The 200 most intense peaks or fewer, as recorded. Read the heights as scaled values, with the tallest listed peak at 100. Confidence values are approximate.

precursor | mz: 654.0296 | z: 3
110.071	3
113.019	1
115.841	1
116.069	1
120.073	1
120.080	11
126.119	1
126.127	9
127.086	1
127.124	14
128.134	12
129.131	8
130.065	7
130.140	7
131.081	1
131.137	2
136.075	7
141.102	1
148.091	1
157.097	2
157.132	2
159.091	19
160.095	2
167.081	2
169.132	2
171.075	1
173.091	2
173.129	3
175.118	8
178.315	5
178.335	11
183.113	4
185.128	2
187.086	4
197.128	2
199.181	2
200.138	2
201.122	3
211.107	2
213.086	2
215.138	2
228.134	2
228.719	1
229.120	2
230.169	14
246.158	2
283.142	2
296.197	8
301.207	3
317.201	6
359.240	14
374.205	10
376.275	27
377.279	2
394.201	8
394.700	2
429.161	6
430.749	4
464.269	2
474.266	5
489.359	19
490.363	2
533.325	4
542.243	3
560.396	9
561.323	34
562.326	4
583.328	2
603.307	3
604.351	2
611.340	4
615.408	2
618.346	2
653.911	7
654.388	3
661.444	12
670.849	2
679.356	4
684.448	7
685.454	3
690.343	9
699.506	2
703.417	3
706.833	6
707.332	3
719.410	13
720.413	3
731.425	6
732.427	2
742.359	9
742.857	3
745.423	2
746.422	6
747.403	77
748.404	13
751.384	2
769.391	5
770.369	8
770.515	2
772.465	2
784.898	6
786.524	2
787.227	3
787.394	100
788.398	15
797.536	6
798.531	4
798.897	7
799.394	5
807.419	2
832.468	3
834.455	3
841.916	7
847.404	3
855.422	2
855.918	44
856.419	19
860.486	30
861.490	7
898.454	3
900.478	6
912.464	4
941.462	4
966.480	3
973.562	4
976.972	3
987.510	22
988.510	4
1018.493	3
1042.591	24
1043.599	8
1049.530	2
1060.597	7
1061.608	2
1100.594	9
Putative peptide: (tmt)-SPFWILSIPSEDIAR
Posterior probability: 0.99
Modified residues: a TMT 6/10/11-plex tag on the N-terminus; Elemental formula: C89[13C]4H143N20[15N]O25; Error: +0.1 ppm; Intensity explained: 59%; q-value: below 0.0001; Taxon: Homo sapiens; Stretches of unproven order: P2-F3
Peak annotations: 120.080 -> F immonium | 126.119 -> tag reporter | 126.127 -> tag reporter | 127.124 -> tag reporter | 128.134 -> tag reporter | 129.131 -> tag reporter | 130.140 -> tag reporter | 131.137 -> tag reporter | 157.132 -> internal-IA-CO | 159.091 -> W immonium | 160.095 -> W immonium M+1 | 173.129 -> internal-LS-CO | 175.118 -> y1 | 183.113 -> internal-LS-H2O | 185.128 -> internal-IA | 201.122 -> internal-LS | 229.120 -> y4-NH3(2+) | 230.169 -> whole tag | 246.158 -> y2 | 317.201 -> b1 | 359.240 -> y3 | 394.201 -> y7(2+) | 394.700 -> y7(2+) M+1 | 429.161 -> internal-PSED | 474.266 -> y4 | 533.325 -> a3 | 542.243 -> internal-PSEDI | 561.323 -> b3 | 562.326 -> b3 M+1 | 603.307 -> y5 | 690.343 -> y6 | 719.410 -> a4 | 720.413 -> a4 M+1 | 747.403 -> b4 | 748.404 -> b4 M+1 | 770.369 -> y7-NH3 | 787.394 -> y7 | 788.398 -> y7 M+1 | 860.486 -> b5 | 861.490 -> b5 M+1 | 900.478 -> y8 | 973.562 -> b6 | 987.510 -> y9 | 988.510 -> y9 M+1 | 1042.591 -> b7-H2O | 1043.599 -> b7-H2O M+1 | 1060.597 -> b7 | 1061.608 -> b7 M+1 | 1100.594 -> y10
Likely interfering peptide: (tmt)-AYTNFDAERDALNIETAIK(tmt)/4 at m/z 654.10, with 376.275 -> y1 | 464.269 -> b2 | 489.359 -> y2 | 560.396 -> y3 | 661.444 -> y4 | 679.356 -> b4 | 941.462 -> b6

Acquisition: Biological source: Homo sapiens. Sample conditions: material: cultured cells. Peptides were generated by digestion with trypsin. Acquired on Orbitrap Fusion Lumos with HCD.